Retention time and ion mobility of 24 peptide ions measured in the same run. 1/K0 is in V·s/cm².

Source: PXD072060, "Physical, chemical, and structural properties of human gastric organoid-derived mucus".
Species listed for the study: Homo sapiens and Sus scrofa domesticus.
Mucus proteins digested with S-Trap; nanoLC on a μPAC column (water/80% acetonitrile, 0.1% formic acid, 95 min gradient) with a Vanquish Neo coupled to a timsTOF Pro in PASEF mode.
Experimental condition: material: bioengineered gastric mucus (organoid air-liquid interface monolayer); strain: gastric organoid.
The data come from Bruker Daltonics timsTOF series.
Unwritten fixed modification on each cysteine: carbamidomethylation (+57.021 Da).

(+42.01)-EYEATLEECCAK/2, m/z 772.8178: 24.7 min, 1/K0 0.959
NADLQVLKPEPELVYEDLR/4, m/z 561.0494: 51.8 min, 1/K0 0.829
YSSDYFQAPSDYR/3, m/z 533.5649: 30.8 min, 1/K0 0.775
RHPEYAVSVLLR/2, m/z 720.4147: 32.4 min, 1/K0 0.980
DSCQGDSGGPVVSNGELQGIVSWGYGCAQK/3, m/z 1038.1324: 53.5 min, 1/K0 1.051
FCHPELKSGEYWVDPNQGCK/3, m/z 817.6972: 38.6 min, 1/K0 0.886
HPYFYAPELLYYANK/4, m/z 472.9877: 52.4 min, 1/K0 0.751
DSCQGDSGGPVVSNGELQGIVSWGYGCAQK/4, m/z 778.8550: 53.5 min, 1/K0 0.978
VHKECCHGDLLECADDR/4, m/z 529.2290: 18.1 min, 1/K0 0.791
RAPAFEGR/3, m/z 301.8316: 7.8 min, 1/K0 0.678
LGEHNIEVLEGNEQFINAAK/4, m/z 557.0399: 42.9 min, 1/K0 0.817
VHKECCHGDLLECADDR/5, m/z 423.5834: 17.8 min, 1/K0 0.744
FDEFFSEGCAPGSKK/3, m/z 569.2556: 30.3 min, 1/K0 0.821
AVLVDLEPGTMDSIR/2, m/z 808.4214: 45.7 min, 1/K0 1.025
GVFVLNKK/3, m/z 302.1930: 18.1 min, 1/K0 0.649
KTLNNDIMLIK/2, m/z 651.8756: 31.4 min, 1/K0 0.955
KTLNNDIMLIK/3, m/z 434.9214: 31.4 min, 1/K0 0.700
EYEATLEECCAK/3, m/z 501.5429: 19.7 min, 1/K0 0.781
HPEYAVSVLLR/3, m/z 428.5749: 35.6 min, 1/K0 0.723
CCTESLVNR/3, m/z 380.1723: 13.3 min, 1/K0 0.706
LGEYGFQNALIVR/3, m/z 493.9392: 44.4 min, 1/K0 0.757
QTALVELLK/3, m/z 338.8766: 38.6 min, 1/K0 0.660
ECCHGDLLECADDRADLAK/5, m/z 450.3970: 28.8 min, 1/K0 0.769
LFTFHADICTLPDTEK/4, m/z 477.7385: 46.5 min, 1/K0 0.790